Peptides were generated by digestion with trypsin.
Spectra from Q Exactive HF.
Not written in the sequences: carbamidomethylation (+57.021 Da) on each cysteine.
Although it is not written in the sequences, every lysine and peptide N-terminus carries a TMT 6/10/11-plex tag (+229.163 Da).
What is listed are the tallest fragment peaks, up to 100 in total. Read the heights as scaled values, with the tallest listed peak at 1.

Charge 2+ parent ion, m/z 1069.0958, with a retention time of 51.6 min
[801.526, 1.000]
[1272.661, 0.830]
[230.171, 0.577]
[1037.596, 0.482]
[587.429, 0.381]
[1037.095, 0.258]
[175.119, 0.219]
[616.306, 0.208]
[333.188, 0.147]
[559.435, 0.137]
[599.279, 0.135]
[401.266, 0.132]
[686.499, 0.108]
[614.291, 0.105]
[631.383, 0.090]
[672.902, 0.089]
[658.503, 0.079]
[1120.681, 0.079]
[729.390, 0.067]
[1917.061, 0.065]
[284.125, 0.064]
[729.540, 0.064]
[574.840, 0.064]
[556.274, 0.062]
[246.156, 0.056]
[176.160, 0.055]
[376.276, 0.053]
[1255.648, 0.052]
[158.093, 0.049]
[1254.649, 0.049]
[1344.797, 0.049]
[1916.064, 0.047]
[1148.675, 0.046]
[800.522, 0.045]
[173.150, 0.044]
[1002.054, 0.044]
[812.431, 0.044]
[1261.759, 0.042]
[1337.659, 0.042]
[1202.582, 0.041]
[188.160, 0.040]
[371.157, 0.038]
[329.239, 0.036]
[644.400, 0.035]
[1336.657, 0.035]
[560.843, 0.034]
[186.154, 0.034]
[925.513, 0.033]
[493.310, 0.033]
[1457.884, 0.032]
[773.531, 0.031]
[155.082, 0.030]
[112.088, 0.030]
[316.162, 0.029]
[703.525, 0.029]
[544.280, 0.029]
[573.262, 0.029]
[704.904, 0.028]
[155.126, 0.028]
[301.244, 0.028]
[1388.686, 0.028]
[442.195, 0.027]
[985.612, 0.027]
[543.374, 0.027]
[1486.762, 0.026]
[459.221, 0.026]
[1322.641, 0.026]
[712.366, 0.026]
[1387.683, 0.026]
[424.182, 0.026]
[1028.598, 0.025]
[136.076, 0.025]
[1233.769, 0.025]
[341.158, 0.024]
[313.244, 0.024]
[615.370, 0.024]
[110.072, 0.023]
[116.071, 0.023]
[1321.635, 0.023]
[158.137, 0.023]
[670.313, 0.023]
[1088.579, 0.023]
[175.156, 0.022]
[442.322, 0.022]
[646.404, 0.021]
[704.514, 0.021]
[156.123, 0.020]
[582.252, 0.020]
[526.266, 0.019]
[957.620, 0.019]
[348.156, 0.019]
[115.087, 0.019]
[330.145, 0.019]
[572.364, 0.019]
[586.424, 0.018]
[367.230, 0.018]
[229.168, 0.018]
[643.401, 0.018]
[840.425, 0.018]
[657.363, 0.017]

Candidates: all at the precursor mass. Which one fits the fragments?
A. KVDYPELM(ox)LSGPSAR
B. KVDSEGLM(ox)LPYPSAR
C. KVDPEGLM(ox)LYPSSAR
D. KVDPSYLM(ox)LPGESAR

Option D.

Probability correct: 0.99
Fragment ions:
801.526,b3
1272.661,y12-CH4SO
230.171,tag ion
1037.596,p-CH4SO^2+i
587.429,b1
1037.095,p-CH4SO^2
175.119,y1
616.306,y6
333.188,y3
559.435,a1
599.279,y6-NH3
686.499,b2
631.383,b7^2
658.503,a2
1120.681,a6
729.390,y7
284.125,int. PGE
246.156,y2
158.093,y1-NH3
1344.797,b8-CH4SO
1148.675,b6
812.431,y8-CH4SO
1261.759,b7
1337.659,y12+i
371.157,int. PGES
1336.657,y12
925.513,y9-CH4SO
1457.884,b9-CH4SO
773.531,a3
112.088,imm(R-NH3)
316.162,y3-NH3
704.904,b8^2
1388.686,y13-CH4SO+i
442.195,int. PGESA
985.612,b5
1486.762,y14-CH4SO
712.366,y7-NH3
1387.683,y13-CH4SO
136.076,imm(Y)
1233.769,a7
1088.579,y10-CH4SO
957.620,a5
348.156,int. PSY
330.145,int. PSY-H2O